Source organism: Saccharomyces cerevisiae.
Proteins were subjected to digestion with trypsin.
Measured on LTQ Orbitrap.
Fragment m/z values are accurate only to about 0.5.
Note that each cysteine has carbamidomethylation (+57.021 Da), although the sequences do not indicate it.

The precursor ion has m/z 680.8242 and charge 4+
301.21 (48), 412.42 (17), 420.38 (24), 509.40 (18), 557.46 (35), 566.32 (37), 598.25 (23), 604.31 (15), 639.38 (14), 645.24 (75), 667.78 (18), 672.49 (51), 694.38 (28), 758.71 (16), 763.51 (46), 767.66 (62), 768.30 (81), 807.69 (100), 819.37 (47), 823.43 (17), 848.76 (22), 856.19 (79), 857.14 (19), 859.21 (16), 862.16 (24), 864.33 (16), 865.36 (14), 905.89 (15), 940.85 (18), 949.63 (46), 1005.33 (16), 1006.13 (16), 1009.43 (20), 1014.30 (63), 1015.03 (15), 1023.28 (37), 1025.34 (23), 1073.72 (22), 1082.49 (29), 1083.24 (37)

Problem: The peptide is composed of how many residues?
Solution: The peptide is 23 residues long.

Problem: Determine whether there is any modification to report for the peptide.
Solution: Yes. What should be reported: a heavy SILAC label on K11 and a heavy SILAC label on K23.

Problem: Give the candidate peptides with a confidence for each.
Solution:
#1 HQNEGQSEDNK(+6)EEWGEFLHLPGK(+6) 0.99

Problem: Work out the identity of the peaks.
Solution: y4 420.38, b4 509.40, y5 557.46, b5 566.32, b6 694.38, y21^3 819.37, y14^2 848.76, y22^3 862.16, y15^2 905.89, y17^2 1014.30, b18-H2O^2 1073.72, b18^2 1082.49